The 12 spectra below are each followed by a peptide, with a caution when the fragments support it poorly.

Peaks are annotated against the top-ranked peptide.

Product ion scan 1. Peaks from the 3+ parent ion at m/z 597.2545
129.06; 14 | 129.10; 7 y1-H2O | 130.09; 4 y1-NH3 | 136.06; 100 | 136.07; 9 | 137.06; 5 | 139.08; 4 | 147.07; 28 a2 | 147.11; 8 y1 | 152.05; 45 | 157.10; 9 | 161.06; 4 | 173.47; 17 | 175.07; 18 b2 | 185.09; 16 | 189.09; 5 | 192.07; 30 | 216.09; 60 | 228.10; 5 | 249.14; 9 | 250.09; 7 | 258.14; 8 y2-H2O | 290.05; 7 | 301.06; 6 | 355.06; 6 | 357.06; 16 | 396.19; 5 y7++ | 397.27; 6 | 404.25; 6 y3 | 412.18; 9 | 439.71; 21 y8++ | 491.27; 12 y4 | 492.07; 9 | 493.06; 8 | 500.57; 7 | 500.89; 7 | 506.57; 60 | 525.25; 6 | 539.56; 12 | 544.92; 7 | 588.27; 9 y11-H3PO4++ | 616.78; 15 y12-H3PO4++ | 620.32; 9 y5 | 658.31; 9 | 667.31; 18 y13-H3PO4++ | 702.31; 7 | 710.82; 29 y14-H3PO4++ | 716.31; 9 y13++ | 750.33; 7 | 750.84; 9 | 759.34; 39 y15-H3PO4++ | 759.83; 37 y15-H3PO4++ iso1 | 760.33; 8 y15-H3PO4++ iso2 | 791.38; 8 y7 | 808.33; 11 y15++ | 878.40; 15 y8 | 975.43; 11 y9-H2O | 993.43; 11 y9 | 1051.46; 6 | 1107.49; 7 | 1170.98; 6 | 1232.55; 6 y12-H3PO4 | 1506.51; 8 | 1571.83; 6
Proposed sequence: SSPSTGS(ph)LDSGNESKEK
Estimated confidence: very high
Backbone bonds with an ion: 9 of 16 | Observed mass: 1788.742 Da

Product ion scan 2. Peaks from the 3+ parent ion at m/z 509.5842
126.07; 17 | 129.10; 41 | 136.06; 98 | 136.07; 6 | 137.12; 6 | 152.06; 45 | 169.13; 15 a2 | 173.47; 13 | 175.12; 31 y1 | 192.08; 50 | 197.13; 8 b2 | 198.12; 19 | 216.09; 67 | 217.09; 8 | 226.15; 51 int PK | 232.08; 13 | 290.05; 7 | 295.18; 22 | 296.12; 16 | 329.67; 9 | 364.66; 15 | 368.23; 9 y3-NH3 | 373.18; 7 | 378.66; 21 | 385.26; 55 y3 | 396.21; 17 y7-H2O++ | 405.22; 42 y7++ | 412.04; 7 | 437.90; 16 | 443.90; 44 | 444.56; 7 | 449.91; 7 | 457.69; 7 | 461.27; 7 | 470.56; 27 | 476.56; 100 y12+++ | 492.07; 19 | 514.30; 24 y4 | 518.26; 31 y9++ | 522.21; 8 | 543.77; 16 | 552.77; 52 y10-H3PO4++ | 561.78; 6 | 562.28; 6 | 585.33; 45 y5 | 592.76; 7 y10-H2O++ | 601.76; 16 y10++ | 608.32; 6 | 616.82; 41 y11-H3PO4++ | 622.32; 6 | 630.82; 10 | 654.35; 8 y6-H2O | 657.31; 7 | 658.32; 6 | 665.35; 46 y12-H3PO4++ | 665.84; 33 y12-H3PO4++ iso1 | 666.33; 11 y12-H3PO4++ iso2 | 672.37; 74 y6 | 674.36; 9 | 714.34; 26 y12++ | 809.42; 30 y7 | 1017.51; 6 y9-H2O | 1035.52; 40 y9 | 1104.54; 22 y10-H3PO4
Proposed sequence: VPKS(ph)PEHSAEPIR
Estimated confidence: very high
Backbone bonds with an ion: 10 of 12 | Observed mass: 1525.731 Da

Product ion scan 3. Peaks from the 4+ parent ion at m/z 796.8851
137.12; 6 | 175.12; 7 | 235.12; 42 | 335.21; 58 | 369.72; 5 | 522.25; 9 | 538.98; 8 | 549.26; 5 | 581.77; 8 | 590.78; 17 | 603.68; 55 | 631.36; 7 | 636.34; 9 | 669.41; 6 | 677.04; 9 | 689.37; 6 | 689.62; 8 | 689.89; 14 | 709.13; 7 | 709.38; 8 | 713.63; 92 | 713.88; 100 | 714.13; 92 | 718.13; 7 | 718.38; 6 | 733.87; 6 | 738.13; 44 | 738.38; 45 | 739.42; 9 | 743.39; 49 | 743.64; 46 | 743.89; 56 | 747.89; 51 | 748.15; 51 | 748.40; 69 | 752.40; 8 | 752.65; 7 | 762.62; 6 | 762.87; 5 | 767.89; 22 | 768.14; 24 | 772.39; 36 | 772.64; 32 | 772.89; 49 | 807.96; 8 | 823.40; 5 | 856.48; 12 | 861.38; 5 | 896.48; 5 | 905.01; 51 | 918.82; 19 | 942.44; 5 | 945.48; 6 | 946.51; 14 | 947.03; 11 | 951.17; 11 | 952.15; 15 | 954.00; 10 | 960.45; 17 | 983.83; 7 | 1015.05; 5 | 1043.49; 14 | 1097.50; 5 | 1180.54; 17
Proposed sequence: no reliable match
Observed mass: 3183.511 Da

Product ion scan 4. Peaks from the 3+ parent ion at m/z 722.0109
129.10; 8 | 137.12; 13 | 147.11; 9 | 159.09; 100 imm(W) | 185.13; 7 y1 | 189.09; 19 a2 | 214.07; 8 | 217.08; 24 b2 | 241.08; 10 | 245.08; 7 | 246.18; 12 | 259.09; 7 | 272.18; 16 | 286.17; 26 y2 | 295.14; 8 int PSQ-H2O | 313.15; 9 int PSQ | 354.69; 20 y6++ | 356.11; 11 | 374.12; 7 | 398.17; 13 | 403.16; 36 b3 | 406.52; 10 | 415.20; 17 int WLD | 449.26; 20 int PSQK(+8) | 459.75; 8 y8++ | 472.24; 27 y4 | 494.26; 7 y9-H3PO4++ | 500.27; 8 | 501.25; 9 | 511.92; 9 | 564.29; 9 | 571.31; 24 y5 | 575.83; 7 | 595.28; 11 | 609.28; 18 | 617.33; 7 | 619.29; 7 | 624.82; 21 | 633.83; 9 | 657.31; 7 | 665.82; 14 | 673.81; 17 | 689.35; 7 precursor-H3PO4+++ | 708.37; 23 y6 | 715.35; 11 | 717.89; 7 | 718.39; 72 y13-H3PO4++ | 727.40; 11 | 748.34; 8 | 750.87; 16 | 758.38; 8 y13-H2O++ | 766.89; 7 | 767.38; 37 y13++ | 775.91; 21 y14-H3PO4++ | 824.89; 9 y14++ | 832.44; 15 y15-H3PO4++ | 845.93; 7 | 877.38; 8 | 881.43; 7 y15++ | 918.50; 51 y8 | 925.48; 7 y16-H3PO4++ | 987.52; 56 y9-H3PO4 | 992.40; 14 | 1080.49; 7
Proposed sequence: SEWLDPSQK(+8)S(ph)PLHVGETR(+10)
Estimated confidence: very high
Backbone bonds with an ion: 10 of 17 | Observed mass: 2163.011 Da

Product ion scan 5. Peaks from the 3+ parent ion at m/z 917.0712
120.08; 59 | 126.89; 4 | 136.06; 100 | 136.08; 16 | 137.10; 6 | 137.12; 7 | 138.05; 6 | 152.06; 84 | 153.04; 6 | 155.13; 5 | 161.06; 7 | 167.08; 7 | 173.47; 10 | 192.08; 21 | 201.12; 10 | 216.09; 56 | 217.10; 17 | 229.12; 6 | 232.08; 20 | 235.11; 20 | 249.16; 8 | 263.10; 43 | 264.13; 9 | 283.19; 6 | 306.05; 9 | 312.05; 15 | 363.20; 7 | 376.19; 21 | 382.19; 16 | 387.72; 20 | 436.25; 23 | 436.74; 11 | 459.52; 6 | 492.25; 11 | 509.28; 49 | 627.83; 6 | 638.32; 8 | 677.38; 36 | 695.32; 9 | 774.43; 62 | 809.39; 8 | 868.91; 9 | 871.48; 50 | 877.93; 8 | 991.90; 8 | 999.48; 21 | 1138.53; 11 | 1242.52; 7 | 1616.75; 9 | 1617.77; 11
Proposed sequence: unknown
Observed mass: 2748.192 Da

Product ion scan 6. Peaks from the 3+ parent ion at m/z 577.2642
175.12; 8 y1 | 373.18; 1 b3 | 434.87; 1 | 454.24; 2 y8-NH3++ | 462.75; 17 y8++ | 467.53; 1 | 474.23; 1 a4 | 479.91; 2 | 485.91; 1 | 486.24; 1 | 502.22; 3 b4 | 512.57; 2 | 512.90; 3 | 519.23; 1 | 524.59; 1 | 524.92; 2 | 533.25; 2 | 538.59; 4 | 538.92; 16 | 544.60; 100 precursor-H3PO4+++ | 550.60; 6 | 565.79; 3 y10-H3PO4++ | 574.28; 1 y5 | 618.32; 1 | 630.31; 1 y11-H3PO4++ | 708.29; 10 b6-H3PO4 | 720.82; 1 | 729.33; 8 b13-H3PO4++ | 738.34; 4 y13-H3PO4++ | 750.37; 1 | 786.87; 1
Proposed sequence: RSEEHS(ph)PPRGINDR
Estimated confidence: very high
Backbone bonds with an ion: 5 of 13 | Observed mass: 1728.771 Da

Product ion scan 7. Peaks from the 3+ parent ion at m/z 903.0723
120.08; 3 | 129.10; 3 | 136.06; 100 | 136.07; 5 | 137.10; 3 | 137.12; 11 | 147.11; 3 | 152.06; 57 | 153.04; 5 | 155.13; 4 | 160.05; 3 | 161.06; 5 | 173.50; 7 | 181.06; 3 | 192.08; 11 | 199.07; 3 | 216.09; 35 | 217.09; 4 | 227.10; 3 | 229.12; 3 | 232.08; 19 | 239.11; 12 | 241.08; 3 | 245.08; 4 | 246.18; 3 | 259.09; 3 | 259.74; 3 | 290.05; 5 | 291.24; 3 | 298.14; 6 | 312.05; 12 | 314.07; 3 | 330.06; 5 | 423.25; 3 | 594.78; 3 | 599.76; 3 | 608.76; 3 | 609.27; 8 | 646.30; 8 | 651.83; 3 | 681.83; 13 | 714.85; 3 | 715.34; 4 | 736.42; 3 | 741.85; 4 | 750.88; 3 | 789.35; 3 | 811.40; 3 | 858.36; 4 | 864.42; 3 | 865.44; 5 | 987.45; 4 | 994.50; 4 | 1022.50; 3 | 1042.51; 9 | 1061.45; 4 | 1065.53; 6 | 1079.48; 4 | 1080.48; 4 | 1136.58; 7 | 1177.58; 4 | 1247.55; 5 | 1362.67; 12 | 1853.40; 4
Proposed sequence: unknown
Observed mass: 2706.195 Da

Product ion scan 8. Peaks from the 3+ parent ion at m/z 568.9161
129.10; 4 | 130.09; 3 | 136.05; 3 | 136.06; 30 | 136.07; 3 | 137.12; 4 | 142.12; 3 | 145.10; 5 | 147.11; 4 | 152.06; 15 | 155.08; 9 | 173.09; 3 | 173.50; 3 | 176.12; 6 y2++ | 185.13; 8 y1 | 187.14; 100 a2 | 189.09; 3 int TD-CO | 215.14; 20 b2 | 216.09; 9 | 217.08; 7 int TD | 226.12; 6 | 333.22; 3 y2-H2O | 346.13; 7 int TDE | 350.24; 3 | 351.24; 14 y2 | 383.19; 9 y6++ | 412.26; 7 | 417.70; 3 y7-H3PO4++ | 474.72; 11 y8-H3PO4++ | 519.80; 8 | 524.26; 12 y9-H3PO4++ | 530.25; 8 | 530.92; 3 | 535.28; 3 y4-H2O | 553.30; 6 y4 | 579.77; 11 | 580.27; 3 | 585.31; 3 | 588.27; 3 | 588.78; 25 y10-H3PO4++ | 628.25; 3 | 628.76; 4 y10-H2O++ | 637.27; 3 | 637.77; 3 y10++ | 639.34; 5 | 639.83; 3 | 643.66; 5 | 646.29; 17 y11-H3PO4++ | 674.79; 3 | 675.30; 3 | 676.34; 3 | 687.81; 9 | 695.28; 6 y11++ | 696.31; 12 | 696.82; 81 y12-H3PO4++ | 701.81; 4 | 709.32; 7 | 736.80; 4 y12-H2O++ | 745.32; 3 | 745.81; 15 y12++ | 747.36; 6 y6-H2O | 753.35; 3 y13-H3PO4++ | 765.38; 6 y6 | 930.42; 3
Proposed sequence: TLTDEVNS(ph)PDSDR(+10)R(+10)
Estimated confidence: very high
Backbone bonds with an ion: 7 of 13 | Observed mass: 1703.726 Da

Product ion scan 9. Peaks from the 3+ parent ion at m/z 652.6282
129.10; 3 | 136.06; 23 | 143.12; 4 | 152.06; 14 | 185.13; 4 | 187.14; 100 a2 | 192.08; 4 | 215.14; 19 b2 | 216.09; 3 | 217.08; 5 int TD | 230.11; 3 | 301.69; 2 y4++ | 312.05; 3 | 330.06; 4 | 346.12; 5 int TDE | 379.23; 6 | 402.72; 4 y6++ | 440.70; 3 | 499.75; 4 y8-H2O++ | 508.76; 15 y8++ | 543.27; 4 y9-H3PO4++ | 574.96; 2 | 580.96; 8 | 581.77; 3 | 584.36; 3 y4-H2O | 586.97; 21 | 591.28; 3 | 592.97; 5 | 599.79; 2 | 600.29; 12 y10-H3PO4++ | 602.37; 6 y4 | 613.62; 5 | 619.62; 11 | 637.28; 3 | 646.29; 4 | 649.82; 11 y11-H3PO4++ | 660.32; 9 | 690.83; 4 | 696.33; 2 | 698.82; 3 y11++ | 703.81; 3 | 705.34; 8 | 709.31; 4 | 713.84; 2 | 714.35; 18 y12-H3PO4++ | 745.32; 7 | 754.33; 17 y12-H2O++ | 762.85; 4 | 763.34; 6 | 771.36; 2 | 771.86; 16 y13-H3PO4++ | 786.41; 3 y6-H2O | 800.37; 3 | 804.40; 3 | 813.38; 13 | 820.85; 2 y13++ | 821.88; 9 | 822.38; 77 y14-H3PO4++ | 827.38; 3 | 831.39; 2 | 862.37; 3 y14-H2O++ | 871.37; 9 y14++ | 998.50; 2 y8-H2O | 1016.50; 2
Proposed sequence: TLTDEVNS(ph)PDSDR(+10)R(+10)DK(+8)
Estimated confidence: very high
Backbone bonds with an ion: 6 of 15 | Observed mass: 1954.863 Da

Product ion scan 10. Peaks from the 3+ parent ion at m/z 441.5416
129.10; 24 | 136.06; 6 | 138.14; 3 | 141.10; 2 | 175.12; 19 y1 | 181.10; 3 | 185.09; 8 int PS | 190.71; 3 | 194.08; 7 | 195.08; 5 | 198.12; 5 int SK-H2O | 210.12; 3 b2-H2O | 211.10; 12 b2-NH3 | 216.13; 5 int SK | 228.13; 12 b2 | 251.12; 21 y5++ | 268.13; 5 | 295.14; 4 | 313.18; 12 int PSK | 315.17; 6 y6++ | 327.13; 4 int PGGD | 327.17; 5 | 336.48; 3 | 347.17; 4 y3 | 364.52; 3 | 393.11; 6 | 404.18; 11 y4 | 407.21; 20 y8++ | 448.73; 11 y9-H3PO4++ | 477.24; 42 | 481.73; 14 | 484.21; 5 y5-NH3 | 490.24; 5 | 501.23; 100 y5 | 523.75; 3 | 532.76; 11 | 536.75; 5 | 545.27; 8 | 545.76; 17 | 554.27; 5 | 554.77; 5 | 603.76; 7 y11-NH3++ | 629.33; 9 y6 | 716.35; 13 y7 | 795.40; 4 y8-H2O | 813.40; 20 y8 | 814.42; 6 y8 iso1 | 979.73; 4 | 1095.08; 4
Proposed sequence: VQTT(ph)PSKPGGDR
Estimated confidence: high
Backbone bonds with an ion: 8 of 11 | Observed mass: 1321.603 Da

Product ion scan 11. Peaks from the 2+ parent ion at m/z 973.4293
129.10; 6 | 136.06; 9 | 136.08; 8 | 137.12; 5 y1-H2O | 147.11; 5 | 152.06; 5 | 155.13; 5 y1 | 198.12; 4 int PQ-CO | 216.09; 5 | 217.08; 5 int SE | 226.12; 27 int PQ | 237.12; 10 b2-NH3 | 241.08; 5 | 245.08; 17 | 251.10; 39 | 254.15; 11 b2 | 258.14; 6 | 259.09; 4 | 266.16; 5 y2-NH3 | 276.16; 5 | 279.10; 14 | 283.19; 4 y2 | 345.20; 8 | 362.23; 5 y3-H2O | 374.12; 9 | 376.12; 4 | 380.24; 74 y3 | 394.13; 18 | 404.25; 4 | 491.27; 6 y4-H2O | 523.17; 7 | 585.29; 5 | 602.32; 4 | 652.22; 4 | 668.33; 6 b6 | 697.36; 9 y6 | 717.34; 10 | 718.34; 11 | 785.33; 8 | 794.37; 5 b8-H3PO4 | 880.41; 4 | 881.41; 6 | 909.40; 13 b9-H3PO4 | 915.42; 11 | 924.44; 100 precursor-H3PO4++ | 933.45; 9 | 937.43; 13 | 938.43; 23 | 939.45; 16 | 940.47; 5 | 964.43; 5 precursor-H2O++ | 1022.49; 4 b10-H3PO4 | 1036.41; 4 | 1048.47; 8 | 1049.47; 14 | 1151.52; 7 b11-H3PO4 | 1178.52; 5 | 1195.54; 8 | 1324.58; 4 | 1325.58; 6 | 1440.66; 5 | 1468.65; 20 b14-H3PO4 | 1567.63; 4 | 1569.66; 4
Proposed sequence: SR(+10)PTSEGS(ph)DIESTEPQK(+8)
Estimated confidence: high
Backbone bonds with an ion: 6 of 16 | Observed mass: 1944.844 Da

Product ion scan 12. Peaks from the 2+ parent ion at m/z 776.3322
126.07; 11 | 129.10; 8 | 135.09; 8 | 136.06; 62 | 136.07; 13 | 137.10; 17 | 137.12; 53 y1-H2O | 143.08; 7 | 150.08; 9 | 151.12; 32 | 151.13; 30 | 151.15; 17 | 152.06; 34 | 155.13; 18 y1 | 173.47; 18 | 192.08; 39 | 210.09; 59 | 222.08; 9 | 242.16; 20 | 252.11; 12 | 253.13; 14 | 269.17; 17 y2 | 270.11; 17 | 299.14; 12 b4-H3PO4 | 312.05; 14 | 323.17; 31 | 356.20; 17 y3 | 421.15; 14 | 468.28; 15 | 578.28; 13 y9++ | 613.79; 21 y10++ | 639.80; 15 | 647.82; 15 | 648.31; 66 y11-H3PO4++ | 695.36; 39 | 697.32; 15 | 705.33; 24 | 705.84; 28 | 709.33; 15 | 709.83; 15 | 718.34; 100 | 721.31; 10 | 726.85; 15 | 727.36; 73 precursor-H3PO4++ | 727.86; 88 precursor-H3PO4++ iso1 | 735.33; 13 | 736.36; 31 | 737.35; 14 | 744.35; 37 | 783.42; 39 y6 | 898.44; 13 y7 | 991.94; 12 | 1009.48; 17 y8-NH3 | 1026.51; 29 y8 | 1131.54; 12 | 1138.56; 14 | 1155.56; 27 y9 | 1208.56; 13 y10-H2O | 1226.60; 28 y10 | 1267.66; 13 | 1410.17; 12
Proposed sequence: GTS(ph)AEQDNR(+10)FSNK(+8)
Estimated confidence: high
Backbone bonds with an ion: 8 of 12 | Observed mass: 1550.650 Da

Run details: Sample organism: Homo sapiens. MS used: Orbitrap Fusion.